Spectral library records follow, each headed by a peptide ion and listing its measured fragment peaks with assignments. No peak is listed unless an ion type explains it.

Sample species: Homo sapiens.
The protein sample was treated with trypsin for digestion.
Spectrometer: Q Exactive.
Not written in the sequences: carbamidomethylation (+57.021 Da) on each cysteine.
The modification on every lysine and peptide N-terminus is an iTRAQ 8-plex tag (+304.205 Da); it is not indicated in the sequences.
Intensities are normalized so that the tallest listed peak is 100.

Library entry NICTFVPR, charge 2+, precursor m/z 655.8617
158.093 23 y1-NH3
175.119 100 y1
255.145 46 y2-NH3
272.171 44 y2
419.252 63 b1
532.337 23 b2
779.389 33 y6
892.483 64 y7
Estimated confidence: strong

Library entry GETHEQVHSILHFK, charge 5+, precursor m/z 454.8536
102.055 4 Imm-E
110.072 100 Imm-H
239.114 3 internal-TH
305.209 5 intact tag
362.230 7 b1
365.193 3 b4++
368.224 4 y3++
429.715 3 b5++
451.315 17 y1
491.272 8 b2
493.745 8 b6++
543.276 4 b7++
592.320 4 b3
598.386 9 y2
646.315 6 b9-H2O++
735.441 3 y3
Estimated confidence: very strong

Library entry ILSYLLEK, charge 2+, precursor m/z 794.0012
136.076 31 Imm-Y
305.209 41 intact tag
390.299 21 a1
418.294 100 b1
451.315 67 y1
531.378 28 b2
580.357 19 y2
600.404 14 b3-H2O
618.409 16 b3
693.447 13 y3
763.464 14 b4-H2O
781.474 12 b4
894.556 18 b5
1169.704 14 y7
Estimated confidence: strong
Competing matches: IISYLIEK (very weak)